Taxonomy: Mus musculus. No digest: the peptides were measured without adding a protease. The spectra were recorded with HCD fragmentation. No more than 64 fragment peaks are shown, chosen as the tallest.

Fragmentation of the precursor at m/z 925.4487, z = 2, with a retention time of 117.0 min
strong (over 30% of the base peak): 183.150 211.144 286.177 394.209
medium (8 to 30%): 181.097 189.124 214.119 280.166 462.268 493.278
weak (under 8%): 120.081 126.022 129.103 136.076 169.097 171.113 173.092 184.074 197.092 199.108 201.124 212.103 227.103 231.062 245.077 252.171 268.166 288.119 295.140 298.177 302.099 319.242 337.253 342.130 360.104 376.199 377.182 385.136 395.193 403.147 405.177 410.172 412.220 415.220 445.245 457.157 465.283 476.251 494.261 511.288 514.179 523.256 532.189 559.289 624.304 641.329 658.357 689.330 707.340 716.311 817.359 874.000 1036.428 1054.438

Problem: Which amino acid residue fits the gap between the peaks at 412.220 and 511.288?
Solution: Gap: 99.068 | Match: valine (V) | Residue mass: 99.068

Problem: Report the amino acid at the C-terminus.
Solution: G, glycine.

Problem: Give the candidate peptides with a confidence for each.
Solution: {"VNPTVFFDITADDEPLG": "almost certain"}

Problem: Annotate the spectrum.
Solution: y2 = 189.124 | y3 = 286.177 | y4 = 415.220 | y7 = 716.311 | y8 = 817.359 | b2 = 214.119 | b4 = 412.220 | b5 = 511.288 | b6 = 658.357 | y2-H2O = 171.113 | y3-H2O = 268.166 | b2-NH3 = 197.092 | b4-H2O = 394.209 | b4-NH3 = 395.193 | b5-H2O = 493.278 | b5-NH3 = 494.261 | b6-NH3 = 641.329 | internal TA = 173.092 | internal PT-H2O = 181.097 | internal PL-CO = 183.150 | internal PT = 199.108 | internal TV = 201.124 | internal PL = 211.144 | internal NP = 212.103 | internal EP = 227.103 | internal DD = 231.062 | internal DE = 245.077 | internal PTV-H2O = 280.166 | internal TAD = 288.119 | internal PTV = 298.177 | internal ADD = 302.099 | internal DEP = 342.130 | internal DDE = 360.104 | internal TADD = 403.147 | internal FFD = 410.172 | internal PTVF = 445.245 | internal DDEP = 457.157 | internal FFDI = 523.256 | internal PTVFFD = 707.340 | imm(F) = 120.081

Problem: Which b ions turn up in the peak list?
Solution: b2, b4, b5 and b6.

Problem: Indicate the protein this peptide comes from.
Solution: Peptidyl-prolyl cis-trans isomerase A (Ppia, P17742), residues 2 to 18.